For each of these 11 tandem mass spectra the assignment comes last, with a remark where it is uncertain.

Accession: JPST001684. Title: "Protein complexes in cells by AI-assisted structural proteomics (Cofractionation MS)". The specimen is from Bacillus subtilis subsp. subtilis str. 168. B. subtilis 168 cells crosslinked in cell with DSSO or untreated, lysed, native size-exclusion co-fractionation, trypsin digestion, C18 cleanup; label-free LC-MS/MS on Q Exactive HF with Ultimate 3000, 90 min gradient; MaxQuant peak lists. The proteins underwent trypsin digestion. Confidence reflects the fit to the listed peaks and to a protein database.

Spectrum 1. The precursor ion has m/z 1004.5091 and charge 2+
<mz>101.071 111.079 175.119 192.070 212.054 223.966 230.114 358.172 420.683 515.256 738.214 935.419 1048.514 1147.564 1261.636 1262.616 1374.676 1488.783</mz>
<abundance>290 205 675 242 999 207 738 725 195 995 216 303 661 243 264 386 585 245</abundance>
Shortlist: {"TQQYLLNVLEQYPQDR": "99%"}
Mods: none; Elemental formula: C89H138N24O29; Monoisotopic mass: 2007.0062 Da; Intensity explained: 67%; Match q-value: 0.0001; Protein match: N-acetyldiaminopimelate deacetylase (ykuR, O34916); Species: Bacillus subtilis
Matched peaks: [(515.256, "y4"), (230.114, "b2"), (358.172, "b3"), (175.119, "y1"), (1048.514, "y8"), (1374.676, "y11"), (935.419, "y7"), (101.071, "immonium Q"), (1261.636, "y10"), (1147.564, "y9")]

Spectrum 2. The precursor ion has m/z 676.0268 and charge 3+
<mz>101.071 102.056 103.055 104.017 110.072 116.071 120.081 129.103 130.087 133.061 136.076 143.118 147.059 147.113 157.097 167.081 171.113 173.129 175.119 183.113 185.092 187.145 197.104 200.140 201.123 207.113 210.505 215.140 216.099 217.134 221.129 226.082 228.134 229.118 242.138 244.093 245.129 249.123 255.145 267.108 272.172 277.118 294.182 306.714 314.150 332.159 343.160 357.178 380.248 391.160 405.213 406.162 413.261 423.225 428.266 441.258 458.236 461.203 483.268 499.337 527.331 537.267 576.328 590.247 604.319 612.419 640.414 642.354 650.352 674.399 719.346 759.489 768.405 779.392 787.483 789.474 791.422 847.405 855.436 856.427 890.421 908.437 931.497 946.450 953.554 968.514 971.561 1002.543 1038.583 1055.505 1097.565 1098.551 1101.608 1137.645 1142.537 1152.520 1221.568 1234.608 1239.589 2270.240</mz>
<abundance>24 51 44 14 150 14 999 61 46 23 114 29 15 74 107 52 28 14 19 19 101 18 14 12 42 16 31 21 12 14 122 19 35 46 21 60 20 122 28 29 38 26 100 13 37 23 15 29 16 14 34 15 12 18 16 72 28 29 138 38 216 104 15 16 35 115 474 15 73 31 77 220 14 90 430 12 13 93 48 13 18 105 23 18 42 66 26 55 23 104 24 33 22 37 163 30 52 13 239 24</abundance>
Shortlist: {"GRTLVLFPSFEELNEFK": "99%"}
Mods: none; Elemental formula: C95H144N22O27; Monoisotopic mass: 2025.0571 Da; Intensity explained: 71%; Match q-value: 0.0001; Protein match: Probable ATP-dependent helicase YpvA (ypvA, P50831); Species: Bacillus subtilis
Matched peaks: [(120.081, "immonium F"), (640.414, "b6"), (787.483, "b7"), (1239.589, "y10"), (759.489, "a7"), (527.331, "b5"), (1142.537, "y9"), (249.123, "int(FE-CO)"), (612.419, "a6"), (157.097, "int(PS-CO)"), (908.437, "y7"), (1055.505, "y8"), (537.267, "y4"), (185.092, "int(PS)"), (294.182, "y2"), (779.392, "y6"), (147.113, "y1"), (650.352, "y5"), (129.103, "y1-H2O"), (244.093, "int(NE)"), (167.081, "int(PS-H2O)"), (1221.568, "y10-H2O"), (102.056, "immonium E"), (130.087, "y1-NH3"), (953.554, "b9-H2O"), (499.337, "a5"), (314.150, "int(FPS-H2O)"), (228.134, "int(LN)"), (405.213, "y3-H2O"), (461.203, "int(PSFE)"), (357.178, "int(ELN)"), (277.118, "int(FE)"), (971.561, "b9"), (332.159, "int(FPS)"), (1101.608, "b10-NH3"), (215.140, "int(TL)"), (245.129, "int(FP)"), (226.082, "int(NE-H2O)"), (187.145, "int(TL-CO)"), (890.421, "y7-H2O"), (423.225, "y3"), (428.266, "b4"), (590.247, "int(PSFEE)"), (406.162, "int(FEE)"), (217.134, "int(FP-CO)"), (197.104, "b2-NH3"), (391.160, "int(NEF)"), (200.140, "int(LN-CO)"), (216.099, "int(NE-CO)")]

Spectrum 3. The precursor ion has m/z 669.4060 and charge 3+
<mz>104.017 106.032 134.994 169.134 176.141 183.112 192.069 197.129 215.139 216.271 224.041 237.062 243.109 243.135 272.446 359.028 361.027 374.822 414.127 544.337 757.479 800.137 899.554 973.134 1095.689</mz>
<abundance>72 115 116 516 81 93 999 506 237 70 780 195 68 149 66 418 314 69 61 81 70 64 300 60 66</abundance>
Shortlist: {"TLTLAELIRILSFLFQK": "60%", "other": "40%"}
Matched peaks: [(197.129, "b2-H2O"), (215.139, "b2")]

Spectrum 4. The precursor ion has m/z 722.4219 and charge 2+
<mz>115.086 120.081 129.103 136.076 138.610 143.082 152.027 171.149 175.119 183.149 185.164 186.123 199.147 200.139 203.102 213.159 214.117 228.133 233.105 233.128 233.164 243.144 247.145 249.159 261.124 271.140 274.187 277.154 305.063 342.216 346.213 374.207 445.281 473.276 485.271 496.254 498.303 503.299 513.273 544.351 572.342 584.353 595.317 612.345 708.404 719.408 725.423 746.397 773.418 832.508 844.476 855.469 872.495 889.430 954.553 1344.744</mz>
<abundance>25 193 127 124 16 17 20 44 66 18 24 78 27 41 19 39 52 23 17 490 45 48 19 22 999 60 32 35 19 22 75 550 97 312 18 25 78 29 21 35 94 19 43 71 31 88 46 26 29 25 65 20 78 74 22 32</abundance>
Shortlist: {"M[Oxidation]LTIGVLGLQGAVR": "55%", "other": "45%"}
Matched peaks: [(261.124, "b2"), (233.128, "a2"), (175.119, "y1"), (274.187, "y2"), (228.133, "int(GAV)"), (513.273, "y5-NH3")]

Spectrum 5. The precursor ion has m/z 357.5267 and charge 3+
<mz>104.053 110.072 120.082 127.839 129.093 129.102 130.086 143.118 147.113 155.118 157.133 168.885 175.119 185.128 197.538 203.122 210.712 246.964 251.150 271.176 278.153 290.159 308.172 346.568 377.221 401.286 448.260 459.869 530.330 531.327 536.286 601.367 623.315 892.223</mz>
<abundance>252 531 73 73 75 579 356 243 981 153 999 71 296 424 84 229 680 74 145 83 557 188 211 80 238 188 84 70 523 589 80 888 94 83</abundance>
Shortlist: {"GIHLDSAVMK": "99%"}
Mods: none; Elemental formula: C46H79N13O14S; Monoisotopic mass: 1069.5590 Da; Intensity explained: 43%; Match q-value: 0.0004; Protein match: Antiholin-like protein LrgB (lrgB, P94516); Species: Bacillus subtilis
Matched peaks: [(147.113, "y1"), (129.102, "y1-H2O"), (278.153, "y2"), (110.072, "immonium H"), (130.086, "y1-NH3"), (104.053, "immonium M"), (143.118, "a2"), (377.221, "y3"), (308.172, "b3"), (290.159, "b3-H2O"), (623.315, "b6"), (448.260, "y4"), (536.286, "b5")]

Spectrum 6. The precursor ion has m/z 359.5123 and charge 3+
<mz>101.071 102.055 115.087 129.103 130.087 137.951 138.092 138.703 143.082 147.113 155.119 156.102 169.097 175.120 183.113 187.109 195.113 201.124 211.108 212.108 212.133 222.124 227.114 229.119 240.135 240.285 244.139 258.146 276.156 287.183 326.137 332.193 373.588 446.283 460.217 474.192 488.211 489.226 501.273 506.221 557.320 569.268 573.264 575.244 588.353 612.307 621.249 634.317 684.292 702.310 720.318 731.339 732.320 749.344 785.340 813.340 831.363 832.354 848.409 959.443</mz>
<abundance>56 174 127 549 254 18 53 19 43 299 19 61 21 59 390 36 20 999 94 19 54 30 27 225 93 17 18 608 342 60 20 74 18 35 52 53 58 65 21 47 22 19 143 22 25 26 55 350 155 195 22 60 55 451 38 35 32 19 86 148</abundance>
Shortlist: {"VEVDSRDEK": "99%"}
Mods: none; Elemental formula: C43H73N13O19; Monoisotopic mass: 1075.5146 Da; Intensity explained: 68%; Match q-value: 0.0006; Protein match: Threonine--tRNA ligase 1 (thrS, P18255); Species: Bacillus subtilis
Matched peaks: [(201.124, "a2"), (258.146, "y2-H2O"), (129.103, "y1-H2O"), (749.344, "y6"), (634.317, "y5"), (276.156, "y2"), (147.113, "y1"), (130.087, "y1-NH3"), (229.119, "b2"), (102.055, "immonium E"), (959.443, "y8-H2O"), (211.108, "b2-H2O"), (848.409, "y7"), (489.226, "y8^2"), (731.339, "y6-H2O"), (488.211, "int(SRDE)"), (732.320, "y6-NH3"), (474.192, "int(DSRD)"), (244.139, "int(SR)")]

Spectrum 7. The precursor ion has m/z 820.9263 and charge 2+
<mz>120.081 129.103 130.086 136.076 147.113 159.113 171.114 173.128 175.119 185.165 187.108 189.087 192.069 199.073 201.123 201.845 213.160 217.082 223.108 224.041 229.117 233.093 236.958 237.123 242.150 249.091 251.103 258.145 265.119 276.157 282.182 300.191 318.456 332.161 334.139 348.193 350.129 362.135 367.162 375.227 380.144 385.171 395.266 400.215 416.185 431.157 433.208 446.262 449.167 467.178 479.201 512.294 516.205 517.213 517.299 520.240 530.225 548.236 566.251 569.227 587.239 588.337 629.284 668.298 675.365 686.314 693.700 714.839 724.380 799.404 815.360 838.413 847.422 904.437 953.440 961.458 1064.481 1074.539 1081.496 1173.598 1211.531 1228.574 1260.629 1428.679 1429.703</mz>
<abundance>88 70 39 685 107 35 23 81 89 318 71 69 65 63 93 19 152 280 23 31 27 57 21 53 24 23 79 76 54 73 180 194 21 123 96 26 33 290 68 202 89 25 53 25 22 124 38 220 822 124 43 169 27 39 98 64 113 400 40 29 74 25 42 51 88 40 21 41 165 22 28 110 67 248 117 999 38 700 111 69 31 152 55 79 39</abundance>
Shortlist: {"LVSLFQDNPDHSIR": "99%"}
Mods: none; Elemental formula: C72H113N21O23; Monoisotopic mass: 1639.8318 Da; Intensity explained: 21%; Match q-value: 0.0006; Protein match: Uncharacterized sugar epimerase YhfK (yhfK, O07609); Species: Bacillus subtilis
Matched peaks: [(185.165, "a2"), (300.191, "b3"), (282.182, "b3-H2O"), (512.294, "y4"), (724.380, "y6"), (1228.574, "y10"), (213.160, "b2"), (953.440, "y8"), (1081.496, "y9"), (838.413, "y7"), (175.119, "y1"), (120.081, "immonium F"), (1428.679, "y12"), (395.266, "b4-H2O"), (714.839, "y12^2"), (1064.481, "y9-NH3"), (1211.531, "y10-NH3"), (348.193, "int(SLF)")]

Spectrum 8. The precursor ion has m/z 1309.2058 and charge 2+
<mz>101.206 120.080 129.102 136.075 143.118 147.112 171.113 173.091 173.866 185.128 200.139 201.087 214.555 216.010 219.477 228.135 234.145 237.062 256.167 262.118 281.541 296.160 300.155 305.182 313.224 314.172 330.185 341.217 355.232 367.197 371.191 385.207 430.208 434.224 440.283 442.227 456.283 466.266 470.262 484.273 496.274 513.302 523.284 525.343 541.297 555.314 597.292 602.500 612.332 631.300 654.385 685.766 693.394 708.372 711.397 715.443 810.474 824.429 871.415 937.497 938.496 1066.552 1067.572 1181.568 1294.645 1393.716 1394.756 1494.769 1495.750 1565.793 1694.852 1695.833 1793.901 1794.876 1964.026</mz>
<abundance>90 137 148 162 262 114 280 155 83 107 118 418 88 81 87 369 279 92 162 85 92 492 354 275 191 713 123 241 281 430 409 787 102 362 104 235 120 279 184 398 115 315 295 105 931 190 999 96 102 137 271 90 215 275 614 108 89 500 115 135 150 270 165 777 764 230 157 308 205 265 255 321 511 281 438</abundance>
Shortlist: {"EALAVGIGIVEATVIDEINIYEASK": "99%"}
Mods: none; Elemental formula: C117H193N27O40; Monoisotopic mass: 2616.3898 Da; Intensity explained: 78%; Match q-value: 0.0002; Protein match: Ribonuclease HII (rnhB, O31744); Species: Bacillus subtilis
Matched peaks: [(597.292, "y5"), (541.297, "b6"), (385.207, "b4"), (1181.568, "y10"), (1294.645, "y11"), (314.172, "b3"), (711.397, "b8"), (1793.901, "y16"), (824.429, "y7"), (296.160, "b3-H2O"), (1964.026, "y18"), (367.197, "b4-H2O"), (201.087, "b2"), (484.273, "b5"), (228.135, "int(IN)"), (434.224, "y4"), (300.155, "int(VEA)"), (513.302, "a6"), (1494.769, "y13"), (523.284, "b6-H2O"), (355.232, "int(ALAV)"), (171.113, "int(AV)"), (466.266, "b5-H2O"), (234.145, "y2"), (305.182, "y3"), (654.385, "b7"), (1066.552, "y9"), (1565.793, "y14"), (143.118, "int(AV-CO)"), (1694.852, "y15"), (341.217, "int(INI)"), (1393.716, "y12"), (693.394, "b8-H2O"), (470.262, "int(EINI)"), (1067.572, "y20^2"), (136.075, "immonium Y"), (256.167, "int(ALA)"), (173.091, "a2"), (938.496, "y8+i"), (129.102, "y1-H2O"), (937.497, "y8"), (456.283, "a5"), (200.139, "int(IN-CO)"), (147.112, "y1"), (185.128, "int(AL)")]

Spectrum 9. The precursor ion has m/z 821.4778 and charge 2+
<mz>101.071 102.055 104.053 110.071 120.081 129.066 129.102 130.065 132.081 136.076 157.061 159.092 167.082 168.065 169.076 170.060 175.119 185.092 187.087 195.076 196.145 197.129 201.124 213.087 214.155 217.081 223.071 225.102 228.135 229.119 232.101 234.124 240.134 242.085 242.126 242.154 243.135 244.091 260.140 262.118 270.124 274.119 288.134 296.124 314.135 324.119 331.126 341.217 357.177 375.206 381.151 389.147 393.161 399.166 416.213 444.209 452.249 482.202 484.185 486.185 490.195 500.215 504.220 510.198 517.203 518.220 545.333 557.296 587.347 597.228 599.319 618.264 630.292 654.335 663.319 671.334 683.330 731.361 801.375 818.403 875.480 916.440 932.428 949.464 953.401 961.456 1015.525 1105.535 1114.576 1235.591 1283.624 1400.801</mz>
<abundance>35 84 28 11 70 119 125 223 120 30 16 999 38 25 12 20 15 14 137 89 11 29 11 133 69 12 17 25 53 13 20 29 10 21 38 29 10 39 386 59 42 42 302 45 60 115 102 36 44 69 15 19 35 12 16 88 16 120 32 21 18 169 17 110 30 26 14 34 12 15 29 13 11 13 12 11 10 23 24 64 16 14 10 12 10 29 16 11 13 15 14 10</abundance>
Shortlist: {"QIVESSAVVAILGDLK": "90%"}
Mods: none; Elemental formula: C73H128N18O24; Monoisotopic mass: 1640.9349 Da; Intensity explained: 9%; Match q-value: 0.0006; Protein match: Putative NAD(P)H nitroreductase YodC (yodC, P81102); Species: Bacillus subtilis
Matched peaks: [(129.102, "y1-H2O"), (102.055, "immonium E"), (214.155, "a2"), (341.217, "b3"), (101.071, "a1"), (557.296, "b5"), (242.154, "b2"), (452.249, "b4-H2O"), (545.333, "y5"), (1400.801, "y14")]

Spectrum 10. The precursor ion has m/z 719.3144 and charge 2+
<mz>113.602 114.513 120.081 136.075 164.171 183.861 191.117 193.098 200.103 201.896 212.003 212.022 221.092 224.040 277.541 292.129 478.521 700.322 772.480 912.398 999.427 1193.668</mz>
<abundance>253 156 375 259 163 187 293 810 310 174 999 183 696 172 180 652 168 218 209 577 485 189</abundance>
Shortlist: {"GYAFSPDHEMQR": "90%"}
Mods: none; Elemental formula: C62H88N18O20S; Monoisotopic mass: 1436.6143 Da; Intensity explained: 53%; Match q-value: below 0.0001; Protein match: Transcription-repair-coupling factor (mfd, P37474); Species: Bacillus subtilis
Matched peaks: [(193.098, "a2"), (221.092, "b2"), (292.129, "b3"), (912.398, "y7"), (999.427, "y8"), (120.081, "immonium F"), (136.075, "immonium Y"), (700.322, "y5")]

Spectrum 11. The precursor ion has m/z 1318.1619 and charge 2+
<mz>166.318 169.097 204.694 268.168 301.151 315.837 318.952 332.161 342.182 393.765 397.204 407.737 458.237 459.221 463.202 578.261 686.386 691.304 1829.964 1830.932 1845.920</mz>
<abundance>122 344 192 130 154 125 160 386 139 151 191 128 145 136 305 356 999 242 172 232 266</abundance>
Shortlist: {"DLPAYMVPAVFIQM[Oxidation]DELPLTGNGK": "55%", "DLPAYM[Oxidation]VPAVFIQMDELPLTGNGK": "5%", "other": "40%"}
The fragments leave the site open.
Matched peaks, taking the likeliest candidate: [(686.386, "y7"), (332.161, "int(PAY)"), (169.097, "int(PA)"), (463.202, "int(PAYM)"), (1845.920, "y17"), (691.304, "b6"), (397.204, "b4"), (301.151, "y3-NH3"), (458.237, "y5-H2O"), (459.221, "y5-NH3"), (268.168, "int(VPA)")]